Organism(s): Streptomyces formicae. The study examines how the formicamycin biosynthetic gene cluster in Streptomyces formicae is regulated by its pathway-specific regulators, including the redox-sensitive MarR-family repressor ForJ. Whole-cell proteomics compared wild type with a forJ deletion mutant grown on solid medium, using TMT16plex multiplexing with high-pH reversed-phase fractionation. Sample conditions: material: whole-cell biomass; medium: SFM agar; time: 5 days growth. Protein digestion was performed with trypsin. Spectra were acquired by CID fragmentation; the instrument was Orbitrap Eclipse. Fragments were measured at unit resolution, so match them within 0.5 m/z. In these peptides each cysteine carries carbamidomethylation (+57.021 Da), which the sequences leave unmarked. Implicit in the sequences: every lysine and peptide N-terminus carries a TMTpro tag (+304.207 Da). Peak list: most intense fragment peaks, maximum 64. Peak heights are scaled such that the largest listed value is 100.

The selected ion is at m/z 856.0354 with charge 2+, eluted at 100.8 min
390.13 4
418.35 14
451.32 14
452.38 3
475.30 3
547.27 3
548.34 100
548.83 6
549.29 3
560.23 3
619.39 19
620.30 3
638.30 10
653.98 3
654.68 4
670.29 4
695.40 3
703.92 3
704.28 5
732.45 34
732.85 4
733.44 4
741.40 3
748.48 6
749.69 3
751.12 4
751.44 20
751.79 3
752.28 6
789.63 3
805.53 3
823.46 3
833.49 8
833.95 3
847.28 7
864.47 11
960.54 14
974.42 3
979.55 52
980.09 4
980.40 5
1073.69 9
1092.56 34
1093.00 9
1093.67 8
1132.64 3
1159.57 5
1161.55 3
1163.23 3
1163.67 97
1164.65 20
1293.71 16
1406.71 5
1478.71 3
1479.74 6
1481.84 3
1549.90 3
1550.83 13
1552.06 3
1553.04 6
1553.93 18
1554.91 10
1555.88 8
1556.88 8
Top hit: LGYLLDLAPK, high
Molecular formula: C69[13C]14H137N13[15N]4O20
Explained intensity: 67%
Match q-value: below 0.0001
Protein: DNA-directed RNA polymerase subunit beta' (rpoC, A0ABY3WDV2)
Taxon: Streptomyces formicae
Observed mass: 1710.056 Da
Residues whose order the peaks leave open: none
Annotated peaks:
390.13 4 ?
418.35 14 b1
451.32 14 y1
452.38 3 y1+i
475.30 3 b2
547.27 3 ?
548.34 100 y2
548.83 6 ?
549.29 3 ?
560.23 3 ?
619.39 19 y3
620.30 3 ?
638.30 10 b3
653.98 3 ?
654.68 4 ?
670.29 4 ?
695.40 3 ?
703.92 3 ?
704.28 5 ?
732.45 34 y4
732.85 4 ?
733.44 4 ?
741.40 3 ?
748.48 6 ?
749.69 3 ?
751.12 4 ?
751.44 20 b4
751.79 3 ?
752.28 6 ?
789.63 3 ?
805.53 3 ?
823.46 3 ?
833.49 8 ?
833.95 3 ?
847.28 7 ?
864.47 11 b5
960.54 14 y6
974.42 3 ?
979.55 52 b6
980.09 4 ?
980.40 5 ?
1073.69 9 y7
1092.56 34 b7
1093.00 9 ?
1093.67 8 ?
1132.64 3 ?
1159.57 5 ?
1161.55 3 ?
1163.23 3 ?
1163.67 97 b8
1164.65 20 b8+i
1293.71 16 y9
1406.71 5 ?
1478.71 3 ?
1479.74 6 ?
1481.84 3 ?
1549.90 3 ?
1550.83 13 ?
1552.06 3 ?
1553.04 6 ?
1553.93 18 ?
1554.91 10 ?
1555.88 8 ?
1556.88 8 ?